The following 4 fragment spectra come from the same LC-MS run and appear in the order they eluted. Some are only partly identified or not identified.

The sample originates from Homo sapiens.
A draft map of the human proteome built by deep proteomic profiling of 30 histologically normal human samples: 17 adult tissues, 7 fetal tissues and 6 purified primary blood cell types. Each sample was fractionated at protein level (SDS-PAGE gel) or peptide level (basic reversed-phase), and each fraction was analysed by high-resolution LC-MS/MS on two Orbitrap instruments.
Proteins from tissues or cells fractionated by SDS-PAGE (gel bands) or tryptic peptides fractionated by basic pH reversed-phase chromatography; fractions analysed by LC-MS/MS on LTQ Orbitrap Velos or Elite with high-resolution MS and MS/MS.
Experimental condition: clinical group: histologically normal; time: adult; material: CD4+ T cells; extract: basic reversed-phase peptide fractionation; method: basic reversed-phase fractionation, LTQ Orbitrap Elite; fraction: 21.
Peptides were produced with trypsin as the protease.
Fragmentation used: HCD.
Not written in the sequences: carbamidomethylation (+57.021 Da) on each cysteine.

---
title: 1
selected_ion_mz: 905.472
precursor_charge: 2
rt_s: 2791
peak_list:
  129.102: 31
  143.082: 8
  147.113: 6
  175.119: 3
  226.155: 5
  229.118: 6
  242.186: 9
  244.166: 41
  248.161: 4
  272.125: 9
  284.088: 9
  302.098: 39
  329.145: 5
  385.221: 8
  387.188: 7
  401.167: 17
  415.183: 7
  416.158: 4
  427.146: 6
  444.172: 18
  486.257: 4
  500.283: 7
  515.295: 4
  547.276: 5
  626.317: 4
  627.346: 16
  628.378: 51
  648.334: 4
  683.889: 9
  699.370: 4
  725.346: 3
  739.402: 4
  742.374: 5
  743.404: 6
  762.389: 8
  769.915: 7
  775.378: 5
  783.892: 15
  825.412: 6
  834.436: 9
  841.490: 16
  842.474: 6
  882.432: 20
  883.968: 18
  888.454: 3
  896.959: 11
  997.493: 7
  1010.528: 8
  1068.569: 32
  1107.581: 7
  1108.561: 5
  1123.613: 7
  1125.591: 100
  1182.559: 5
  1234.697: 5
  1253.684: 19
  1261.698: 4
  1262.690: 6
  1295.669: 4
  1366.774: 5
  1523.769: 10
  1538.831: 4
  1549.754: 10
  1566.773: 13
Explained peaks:
y1-H2O 129.102
b1 143.082
y1 147.113
y2-H2O 226.155
internal DL 229.118
internal LK 242.186
y2 244.166
b2 272.125
internal EGD-H2O 284.088
internal EGD 302.098
b3 329.145
internal DIR 385.221
internal EGDL 415.183
b4 444.172
y8 2+ 486.257
y4 515.295
y11 2+ 627.346
y5 628.378
b12 2+ 648.334
y12 2+ 683.889
b7-NH3 725.346
b7 742.374
y6 743.404
y14 2+ 769.915
b14-NH3 2+ 775.378
b14 2+ 783.892
y15 2+ 834.436
y7 842.474
parent-NH3 2+ 896.959
y9 1068.569
y10-H2O 1107.581
y10-NH3 1108.561
y10 1125.591
b11 1182.559
y11 1253.684
y12 1366.774
y14 1538.831
b14-NH3 1549.754
b14 1566.773
Likeliest peptide: (carb)-VEGDLKGPEVDIRDPK (almost certain, 99%)
Chemical formula: C77H128N22O28
Theoretical neutral mass: 1808.9268 Da
From protein: Neuroblast differentiation-associated protein AHNAK (AHNAK, Q09666)
Order taken from the database: R13-D14

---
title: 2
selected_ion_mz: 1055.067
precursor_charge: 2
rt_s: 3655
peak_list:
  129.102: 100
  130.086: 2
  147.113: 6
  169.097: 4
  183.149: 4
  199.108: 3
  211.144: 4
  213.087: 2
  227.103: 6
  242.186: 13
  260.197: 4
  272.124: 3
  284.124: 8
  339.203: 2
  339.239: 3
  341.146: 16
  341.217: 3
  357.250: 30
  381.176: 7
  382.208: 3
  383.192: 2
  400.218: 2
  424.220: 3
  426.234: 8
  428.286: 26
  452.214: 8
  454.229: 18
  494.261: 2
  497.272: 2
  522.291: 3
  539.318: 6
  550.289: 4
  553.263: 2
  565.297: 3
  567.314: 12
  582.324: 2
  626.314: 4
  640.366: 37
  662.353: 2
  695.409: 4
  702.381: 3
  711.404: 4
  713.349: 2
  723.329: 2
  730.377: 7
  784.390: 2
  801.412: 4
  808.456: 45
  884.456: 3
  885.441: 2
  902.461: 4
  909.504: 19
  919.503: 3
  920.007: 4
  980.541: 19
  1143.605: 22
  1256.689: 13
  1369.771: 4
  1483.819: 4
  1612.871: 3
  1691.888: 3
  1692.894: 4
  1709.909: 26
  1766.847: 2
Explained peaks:
y1-H2O 129.102
y1-NH3 130.086
y1 147.113
internal PA 169.097
internal PL-CO 183.149
internal TP 199.108
internal PL 211.144
internal PD 213.087
internal PE 227.103
y2-H2O 242.186
y2 260.197
b2 272.124
internal APD 284.124
y3-H2O 339.239
internal PEN 341.146
internal NLL 341.217
y3 357.250
internal PAPD 381.176
b3-H2O 382.208
b3-NH3 383.192
b3 400.218
y4 428.286
internal PAPDA 452.214
internal PENL 454.229
internal PDAPL 494.261
b4 497.272
b9 2+ 565.297
internal PENLL 567.314
b5 626.314
y6 640.366
y7 711.404
b6-NH3 723.329
internal PENLLY 730.377
y8 808.456
y9 909.504
y17 2+ 919.503
y17 2+ iso1 920.007
y10 980.541
y11 1143.605
y12 1256.689
y13 1369.771
y14 1483.819
y15 1612.871
y16-H2O 1691.888
y16-NH3 1692.894
y16 1709.909
Likeliest peptide: (carb)-DLKPENLLYATPAPDAPLK (almost certain, 99%)
Chemical formula: C96H153N23O30
Theoretical neutral mass: 2108.1154 Da
From protein: Calcium/calmodulin-dependent protein kinase type IV (CAMK4, Q16566)
Order taken from the database: D1-L2, P14-D15

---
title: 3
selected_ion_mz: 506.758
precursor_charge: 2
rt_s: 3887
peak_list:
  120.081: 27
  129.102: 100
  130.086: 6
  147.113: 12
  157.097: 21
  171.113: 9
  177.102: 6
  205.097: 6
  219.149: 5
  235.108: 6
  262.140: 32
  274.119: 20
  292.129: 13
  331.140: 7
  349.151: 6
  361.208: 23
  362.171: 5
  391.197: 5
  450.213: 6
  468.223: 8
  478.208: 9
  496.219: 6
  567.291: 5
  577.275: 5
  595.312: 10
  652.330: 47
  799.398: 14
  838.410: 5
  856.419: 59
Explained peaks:
imm(F) 120.081
a1 129.102
y1-NH3 130.086
y1 147.113
b1 157.097
internal GF-CO 177.102
internal GF 205.097
internal SF 235.108
y2 262.140
internal FGS-H2O 274.119
internal FGS 292.129
internal GFGS 349.151
y3 361.208
internal FVD 362.171
y7-H2O 2+ 391.197
y5 595.312
y6 652.330
y7 799.398
y8-H2O 838.410
y8 856.419
Likeliest peptide: (carb)-LGFGSFVDK (more likely than not, 80%) or (carb)-IGFGSFVDK (less likely, 20%)
Mass alone cannot separate the I and L versions.

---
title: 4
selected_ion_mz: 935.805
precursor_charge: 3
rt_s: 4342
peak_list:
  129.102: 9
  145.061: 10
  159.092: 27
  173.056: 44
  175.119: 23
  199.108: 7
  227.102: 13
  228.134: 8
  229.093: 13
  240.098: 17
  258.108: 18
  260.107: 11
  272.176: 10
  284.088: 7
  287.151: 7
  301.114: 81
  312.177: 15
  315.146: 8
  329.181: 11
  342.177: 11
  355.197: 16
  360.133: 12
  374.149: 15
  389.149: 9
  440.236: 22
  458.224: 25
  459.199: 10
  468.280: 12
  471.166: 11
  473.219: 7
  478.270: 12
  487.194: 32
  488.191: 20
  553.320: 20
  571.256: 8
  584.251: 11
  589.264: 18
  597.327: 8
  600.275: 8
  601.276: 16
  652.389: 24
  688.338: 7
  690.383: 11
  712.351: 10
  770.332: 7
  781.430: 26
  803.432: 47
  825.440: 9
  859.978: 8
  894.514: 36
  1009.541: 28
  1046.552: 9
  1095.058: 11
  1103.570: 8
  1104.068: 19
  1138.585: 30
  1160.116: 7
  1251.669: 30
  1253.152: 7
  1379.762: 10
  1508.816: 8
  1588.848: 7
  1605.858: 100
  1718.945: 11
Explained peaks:
a1 145.061
imm(W) 159.092
b1 173.056
y1 175.119
internal PE-CO 199.108
internal PE 227.102
internal LN 228.134
internal NN 229.093
internal MQ 260.107
b2-NH3 284.088
internal QW-CO 287.151
b2 301.114
y2 312.177
internal QW 315.146
internal LNN 342.177
internal PEK 355.197
internal NNM 360.133
internal NMQ 374.149
y3 440.236
a3 459.199
internal IPEK 468.280
internal LNNM 473.219
b3 487.194
internal NNMQ 488.191
y4 553.320
internal PEKLE 597.327
b4 600.275
y5 652.389
y11 2+ 690.383
internal PEKLED 712.351
y6 781.430
y13 2+ 803.432
y14 2+ 859.978
y7 894.514
y8 1009.541
y17 2+ 1046.552
y18-NH3 2+ 1095.058
y18 2+ 1103.570
y18 2+ iso1 1104.068
y9 1138.585
y19 2+ 1160.116
y10 1251.669
y20 2+ 1253.152
y11 1379.762
y12 1508.816
y13 1605.858
y14 1718.945
Likeliest peptide: (carb)-EQWLNNMQIPEKLEDLEVIQHR (almost certain, 99%)
Chemical formula: C122H193N35O39S
Theoretical neutral mass: 2804.3916 Da
From protein: Spectrin beta chain, non-erythrocytic 1 (SPTBN1, Q01082)
Order taken from the database: N6-Q8